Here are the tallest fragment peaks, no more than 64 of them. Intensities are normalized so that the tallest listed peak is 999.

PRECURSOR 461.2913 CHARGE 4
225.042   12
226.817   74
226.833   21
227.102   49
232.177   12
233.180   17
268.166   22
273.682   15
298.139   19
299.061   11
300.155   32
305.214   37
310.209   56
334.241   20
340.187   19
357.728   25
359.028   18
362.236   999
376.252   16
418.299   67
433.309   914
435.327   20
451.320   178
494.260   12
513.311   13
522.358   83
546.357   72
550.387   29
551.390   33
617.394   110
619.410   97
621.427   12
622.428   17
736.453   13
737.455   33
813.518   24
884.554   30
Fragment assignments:
y1	451.320
y2	522.358
y3	619.410
y3++	310.209
b1	418.299
b2	546.357
b3	617.394
b5	813.518
b6	884.554
y1-H2O	433.309
int. APV	268.166
int. APE	298.139
int. PEL	340.187
int. PVAPE	494.260
cleaved tag	305.214
Likeliest peptide: (+304.21)-LQAPVAPELPAK(+304.21)
Confidence: 0.90
Error: +4.8 ppm | Bonds covered: 8 of 11 | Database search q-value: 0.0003 | Protein match: Aconitate hydratase A (leuC, Q6MJJ3) | Residues: 500-511 | Species: Bdellovibrio bacteriovorus | Observed mass: 1841.136 Da | Order not shown by the fragments: P4-V5, P7-L9

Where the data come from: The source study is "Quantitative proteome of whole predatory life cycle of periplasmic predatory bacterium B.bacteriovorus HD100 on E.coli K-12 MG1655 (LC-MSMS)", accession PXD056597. Biological source: Bdellovibrio bacteriovorus HD100. Cell pellets boiled in SDS/DTT, SP3 cleanup, trypsin digestion, TMTpro 18-plex labelling with pooled reference, high-pH reversed-phase prefractionation into 9 pools, nano-LC C18 DDA on Orbitrap with HCD. Experimental condition: strain: HD100 and K-12 MG1655; material: cell pellet; genotype: wild type; medium: Ca/HEPES buffer. The peptides come from proteins digested with trypsin. Data acquired on Orbitrap Fusion Lumos.